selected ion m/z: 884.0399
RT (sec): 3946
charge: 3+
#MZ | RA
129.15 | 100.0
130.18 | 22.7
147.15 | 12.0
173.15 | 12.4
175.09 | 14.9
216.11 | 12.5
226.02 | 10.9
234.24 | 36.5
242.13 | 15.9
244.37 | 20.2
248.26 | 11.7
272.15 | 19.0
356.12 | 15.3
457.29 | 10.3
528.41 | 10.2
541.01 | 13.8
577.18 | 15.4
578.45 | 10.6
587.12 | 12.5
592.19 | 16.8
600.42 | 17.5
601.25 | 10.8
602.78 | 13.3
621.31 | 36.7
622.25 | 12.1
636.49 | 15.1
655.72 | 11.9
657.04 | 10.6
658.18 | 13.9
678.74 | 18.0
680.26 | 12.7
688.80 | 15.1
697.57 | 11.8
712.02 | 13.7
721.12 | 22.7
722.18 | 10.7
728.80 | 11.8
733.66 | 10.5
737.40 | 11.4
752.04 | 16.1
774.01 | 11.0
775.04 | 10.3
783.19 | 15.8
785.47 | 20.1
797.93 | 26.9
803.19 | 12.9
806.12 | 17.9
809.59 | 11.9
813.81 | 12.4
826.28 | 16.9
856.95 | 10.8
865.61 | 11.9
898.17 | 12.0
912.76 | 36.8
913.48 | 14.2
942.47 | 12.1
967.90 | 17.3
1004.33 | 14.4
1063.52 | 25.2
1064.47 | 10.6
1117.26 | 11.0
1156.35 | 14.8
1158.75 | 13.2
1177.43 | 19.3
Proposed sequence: IKNEDEPDDS[+79.9663]NHLNEVENEDSK (confidence 99%)
Mods: phosphorylation on S10; Formula: C103H161N30O50P; Monoisotopic mass: 2649.0715 Da; Neutral mass: 2649.098 Da; Order not fixed by the main ion series: I1-K2, E4-D5, E6-P7, S10-L13, N14-V16, N18-E19
Marked peaks: y1-18 = 129.15 | y1 = 147.15 | y3(2+) = 175.09 | y2-18 = 216.11 | y2 = 234.24 | b2 = 242.13 | b3 = 356.12 | y5 = 592.19 | b5 = 600.42 | b12-98(2+) = 688.80 | y6 = 721.12 | y6 13C = 722.18 | b13-18(2+) = 785.47 | y13(2+) = 797.93 | b7 = 826.28 | y15(2+) = 912.76 | y9 = 1063.52 | y9 13C = 1064.47

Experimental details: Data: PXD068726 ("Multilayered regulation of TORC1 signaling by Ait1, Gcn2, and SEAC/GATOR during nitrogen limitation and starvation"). Species of origin: Saccharomyces cerevisiae. Proteolysis was carried out with trypsin. MS instrument: Orbitrap Fusion Lumos. Fragment m/z values are accurate only to about 0.5.